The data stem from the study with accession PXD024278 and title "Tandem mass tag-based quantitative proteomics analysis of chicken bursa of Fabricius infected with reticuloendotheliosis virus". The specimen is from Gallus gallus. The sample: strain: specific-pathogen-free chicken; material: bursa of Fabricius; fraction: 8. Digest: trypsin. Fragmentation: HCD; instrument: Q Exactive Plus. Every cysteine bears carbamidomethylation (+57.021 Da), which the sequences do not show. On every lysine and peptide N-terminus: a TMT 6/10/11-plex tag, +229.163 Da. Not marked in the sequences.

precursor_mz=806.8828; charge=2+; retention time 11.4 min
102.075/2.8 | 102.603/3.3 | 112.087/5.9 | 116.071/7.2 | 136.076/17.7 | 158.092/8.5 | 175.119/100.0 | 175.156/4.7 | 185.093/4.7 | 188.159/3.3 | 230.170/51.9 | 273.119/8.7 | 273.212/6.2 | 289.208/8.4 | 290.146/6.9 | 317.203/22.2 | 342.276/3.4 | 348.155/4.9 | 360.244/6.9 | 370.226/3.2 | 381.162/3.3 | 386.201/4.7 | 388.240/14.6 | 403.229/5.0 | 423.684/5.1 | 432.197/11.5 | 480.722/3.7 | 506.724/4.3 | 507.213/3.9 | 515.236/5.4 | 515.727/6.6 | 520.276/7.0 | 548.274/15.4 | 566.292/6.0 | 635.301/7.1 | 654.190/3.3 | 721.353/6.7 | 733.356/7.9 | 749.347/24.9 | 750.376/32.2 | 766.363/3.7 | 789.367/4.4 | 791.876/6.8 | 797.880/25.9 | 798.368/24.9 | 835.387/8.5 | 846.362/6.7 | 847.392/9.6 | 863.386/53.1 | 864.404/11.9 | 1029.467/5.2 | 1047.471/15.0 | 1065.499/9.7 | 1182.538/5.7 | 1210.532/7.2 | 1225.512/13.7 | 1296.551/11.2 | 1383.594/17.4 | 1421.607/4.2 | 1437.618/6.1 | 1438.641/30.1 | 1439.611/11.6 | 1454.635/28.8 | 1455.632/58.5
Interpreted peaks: 175.12 -> y1 +R, 290.15 -> y2 +D, 403.23 -> y3 +I, 566.29 -> y4 +Y, 750.38 -> y6 +PS, 1065.50 -> y9 +SNN, 1225.51 -> y10 +C, 1296.55 -> y11 +A, 317.20 -> b1 +S, 388.24 -> b2 +A, 548.27 -> b3 +C, 635.30 -> b4 +S, 749.35 -> b5 +N, 863.39 -> b6 +N, 1047.47 -> b8 +PS, 1210.53 -> b9 +Y, 1438.64 -> b11 +ID, 158.09 -> y1-NH3, 273.12 -> y2-NH3, 386.20 -> y3-NH3, 733.36 -> y6-NH3, 847.39 -> y7-NH3, 480.72 -> y8-H2O++, 370.23 -> b2-H2O, 846.36 -> b6-NH3, 1029.47 -> b8-H2O, 1421.61 -> b11-NH3, 289.21 -> a1, 360.24 -> a2, 520.28 -> a3, 721.35 -> a5, 835.39 -> a6, 1182.54 -> a9, 797.88 -> precursor-H2O++, 798.37 -> precursor-NH3++, 185.09 -> PS internal, 348.16 -> PSY internal, 112.09 -> imm R-NH3, 136.08 -> imm Y, 230.17 -> whole tag
Peptide: SACSNNPSYIDR 99%
Molecular formula: C63[13C]4H106N19[15N]O24S; Backbone bonds with an ion: 10 of 11; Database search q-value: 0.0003; Source protein: Transformation/transcription domain associated protein (TRRAP, A0A8V0ZNI1); Precursor neutral mass: 1611.751 Da